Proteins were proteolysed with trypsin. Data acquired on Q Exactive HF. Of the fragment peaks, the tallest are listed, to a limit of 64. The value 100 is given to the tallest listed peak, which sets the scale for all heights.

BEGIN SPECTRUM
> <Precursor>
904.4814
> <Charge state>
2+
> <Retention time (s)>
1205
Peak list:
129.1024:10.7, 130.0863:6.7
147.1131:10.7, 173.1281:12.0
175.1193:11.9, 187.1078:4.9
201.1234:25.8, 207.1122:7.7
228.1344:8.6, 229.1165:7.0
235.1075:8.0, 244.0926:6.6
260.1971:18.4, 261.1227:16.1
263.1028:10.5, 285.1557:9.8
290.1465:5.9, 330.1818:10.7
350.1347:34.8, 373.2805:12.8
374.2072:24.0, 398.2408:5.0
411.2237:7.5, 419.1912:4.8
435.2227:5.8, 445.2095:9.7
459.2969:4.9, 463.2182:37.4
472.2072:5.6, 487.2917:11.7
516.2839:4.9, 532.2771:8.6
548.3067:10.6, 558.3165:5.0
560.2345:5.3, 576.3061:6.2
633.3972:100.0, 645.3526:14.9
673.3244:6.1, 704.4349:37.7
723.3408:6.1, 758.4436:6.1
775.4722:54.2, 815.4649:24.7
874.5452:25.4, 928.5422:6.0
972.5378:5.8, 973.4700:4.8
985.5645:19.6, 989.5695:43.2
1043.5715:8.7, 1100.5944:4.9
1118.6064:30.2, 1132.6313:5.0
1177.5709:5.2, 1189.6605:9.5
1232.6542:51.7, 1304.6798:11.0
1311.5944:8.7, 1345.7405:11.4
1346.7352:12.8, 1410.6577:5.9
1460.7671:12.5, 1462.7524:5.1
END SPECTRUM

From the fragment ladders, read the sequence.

Precursor (2+) at m/z 904.4814: neutral mass 1806.948 Da.

y ions read from the C-terminal end; the starting point is water plus a proton (19.018):
y1 147.1131: +128.0953 = K
y2 260.1971: +113.0840 = L/I
y3 373.2805: +113.0834 = L/I
y5 633.3972: +260.1167 = possibly L/I + M(+15.99), or P + Y
y6 704.4349: +71.0377 = A
y7 775.4722: +71.0373 = A
y8 874.5452: +99.0730 = V
y9 989.5695: +115.0243 = D
y10 1118.6064: +129.0369 = E
y11 1232.6542: +114.0478 = N
y12 1345.7405: +113.0863 = L/I
y13 1460.7671: +115.0266 = D
The whole peptide (MH+) lies 347.19 above the last y ion, matching a gap (residues unknown)

The b series goes from the N-terminus, and its starting value is a proton (1.007):
b2 201.1234: +200.1161 = possibly L/I + S, or T + V
b4 463.2182: +262.0948 = possibly D + F, or M + M
b5 576.3061: +113.0879 = L/I

Across the two ladders, b 201.1234 to the complement of y 1460.7671: 147.07 = F

Result: [200.1161 Da]FDLNEDVAA[260.1167 Da]LLK, incomplete where a mass is shown. Each L may be isoleucine.

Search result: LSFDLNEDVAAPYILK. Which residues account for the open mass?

200.1161 Da is LS, whose residues add up to 200.116.
260.1167 Da is PY, whose residues add up to 260.116.
Calculated mass 1806.940 Da; observed 1806.948 Da.

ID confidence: secure
Assignments:
y1-H2O 129.1024
y1-NH3 130.0863
y1 147.1131
a2 173.1281
b2 201.1234
internal-SF-CO 207.1122
internal-LN 228.1344
internal-DL 229.1165
internal-SF 235.1075
internal-NE 244.0926
y2 260.1971
internal-PY 261.1227
internal-FD 263.1028
b3-H2O 330.1818
internal-SFD 350.1347
y3 373.2805
internal-PYI 374.2072
a4 435.2227
b4-H2O 445.2095
b4 463.2182
internal-DLNE 472.2072
internal-PYIL 487.2917
a5 548.3067
b5 576.3061
y5 633.3972
b6-NH3 673.3244
y6 704.4349
y7-NH3 758.4436
y7 775.4722
y8 874.5452
y9-NH3 972.5378
y9 989.5695
y10-H2O 1100.5944
y10 1118.6064
y11 1232.6542
y12 1345.7405
y12 iso1 1346.7352
y13 1460.7671